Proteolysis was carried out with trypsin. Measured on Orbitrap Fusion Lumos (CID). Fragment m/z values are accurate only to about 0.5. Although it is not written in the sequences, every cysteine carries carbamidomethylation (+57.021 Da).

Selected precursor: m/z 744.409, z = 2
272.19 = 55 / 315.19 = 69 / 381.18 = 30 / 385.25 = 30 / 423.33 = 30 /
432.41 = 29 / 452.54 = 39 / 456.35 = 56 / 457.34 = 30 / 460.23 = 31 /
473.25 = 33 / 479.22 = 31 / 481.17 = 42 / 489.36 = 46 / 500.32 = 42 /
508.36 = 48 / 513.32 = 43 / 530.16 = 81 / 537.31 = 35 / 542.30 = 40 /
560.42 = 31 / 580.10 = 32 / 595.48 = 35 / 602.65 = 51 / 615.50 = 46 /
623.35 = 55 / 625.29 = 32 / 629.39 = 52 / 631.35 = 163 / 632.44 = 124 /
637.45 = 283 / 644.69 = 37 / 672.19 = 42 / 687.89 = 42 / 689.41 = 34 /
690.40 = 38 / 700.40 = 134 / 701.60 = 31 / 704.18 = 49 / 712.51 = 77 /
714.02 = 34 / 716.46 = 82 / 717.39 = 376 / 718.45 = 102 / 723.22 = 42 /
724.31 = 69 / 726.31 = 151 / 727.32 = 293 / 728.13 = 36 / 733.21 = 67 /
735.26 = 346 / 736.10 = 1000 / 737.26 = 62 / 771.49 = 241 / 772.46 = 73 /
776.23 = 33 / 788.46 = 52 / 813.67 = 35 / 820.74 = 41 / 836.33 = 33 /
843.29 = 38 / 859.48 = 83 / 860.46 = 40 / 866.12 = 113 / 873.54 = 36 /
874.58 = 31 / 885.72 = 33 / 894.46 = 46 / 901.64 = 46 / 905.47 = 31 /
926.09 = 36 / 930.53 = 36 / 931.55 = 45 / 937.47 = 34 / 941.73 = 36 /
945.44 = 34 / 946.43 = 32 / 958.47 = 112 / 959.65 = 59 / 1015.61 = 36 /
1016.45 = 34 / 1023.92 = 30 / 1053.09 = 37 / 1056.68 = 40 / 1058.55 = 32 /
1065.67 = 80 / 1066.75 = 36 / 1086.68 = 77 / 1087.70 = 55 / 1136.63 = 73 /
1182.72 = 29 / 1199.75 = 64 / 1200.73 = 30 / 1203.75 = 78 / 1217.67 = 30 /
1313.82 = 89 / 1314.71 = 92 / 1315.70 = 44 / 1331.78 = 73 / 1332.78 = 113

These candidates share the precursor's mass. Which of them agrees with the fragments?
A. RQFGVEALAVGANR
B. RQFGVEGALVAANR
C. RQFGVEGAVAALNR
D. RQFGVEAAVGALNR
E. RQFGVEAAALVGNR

RQFGVEAAVGALNR, option D. Matches among the b and y ions: 14 for A, 15 for B, 17 for C, 21 for D and 16 for E.

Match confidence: 0.99
Fragment matches:
y2-NH3: 272.19
y3-NH3: 385.25
b3: 432.41
y4: 473.25
b4: 489.36
y5-NH3: 513.32
y5: 530.16
a5: 560.42
y6: 629.39
a6: 689.41
y7 or b6-NH3: 700.40
b6: 717.39
b6 M+1: 718.45
precursor-H2O++: 735.26
y8: 771.49
y8 M+1: 772.46
b7: 788.46
b8: 859.48
b8 M+1: 860.46
b9: 958.47
b9 M+1: 959.65
b10: 1015.61
y11: 1056.68
b11: 1086.68
b11 M+1: 1087.70
b12-NH3: 1182.72
b12: 1199.75
b12 M+1: 1200.73
y12: 1203.75
b13: 1313.82
y13-NH3: 1314.71
y13-NH3 M+1: 1315.70
y13: 1331.78